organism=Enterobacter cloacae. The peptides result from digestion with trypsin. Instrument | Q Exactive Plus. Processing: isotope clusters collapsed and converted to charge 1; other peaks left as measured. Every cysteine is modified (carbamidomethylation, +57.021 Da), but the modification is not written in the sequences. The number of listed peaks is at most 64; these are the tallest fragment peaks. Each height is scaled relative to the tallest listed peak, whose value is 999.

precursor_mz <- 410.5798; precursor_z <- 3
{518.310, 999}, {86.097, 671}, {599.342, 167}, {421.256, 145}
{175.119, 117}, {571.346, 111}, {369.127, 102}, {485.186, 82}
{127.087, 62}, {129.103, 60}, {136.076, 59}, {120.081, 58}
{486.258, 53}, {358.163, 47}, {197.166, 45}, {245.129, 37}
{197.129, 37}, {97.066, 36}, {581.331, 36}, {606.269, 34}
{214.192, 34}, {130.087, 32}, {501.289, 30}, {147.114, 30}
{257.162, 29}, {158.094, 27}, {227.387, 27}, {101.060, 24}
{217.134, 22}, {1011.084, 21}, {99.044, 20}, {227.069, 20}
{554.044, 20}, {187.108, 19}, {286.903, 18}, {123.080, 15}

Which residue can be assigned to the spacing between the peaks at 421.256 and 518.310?
The observed gap, 97.054, agrees with the residue mass of proline (P), 97.053.

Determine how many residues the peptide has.
Residues: 10.

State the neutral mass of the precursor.
1228.718 Da; that is (m/z − 1.00728) times 3.

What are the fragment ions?
y1 +R (175.119), y3 +FV (421.256), y4 +P (518.310), b4 (486.258), b5 +L (599.342), y1-17 (158.094), y2-17 (257.162), b5-18 (581.331), a2 (214.192), a5 (571.346), int(PF-28) (217.134), int(PF) (245.129), int(IDE) (358.163), L/I immonium (86.097), F immonium (120.081)

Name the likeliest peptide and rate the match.
KIDELLPFVR [confident]

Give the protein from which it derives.
Patatin family protein (WP5S18C02_27350, A0A6S5KBP6), residues 288 to 297 (shared; other genes: 2).

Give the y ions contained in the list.
y1, y3 and y4.

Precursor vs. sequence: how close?
The theoretical m/z is 410.5799, which gives an error of -0.3 ppm.

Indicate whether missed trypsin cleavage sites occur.
1, on the C-terminal side of K1.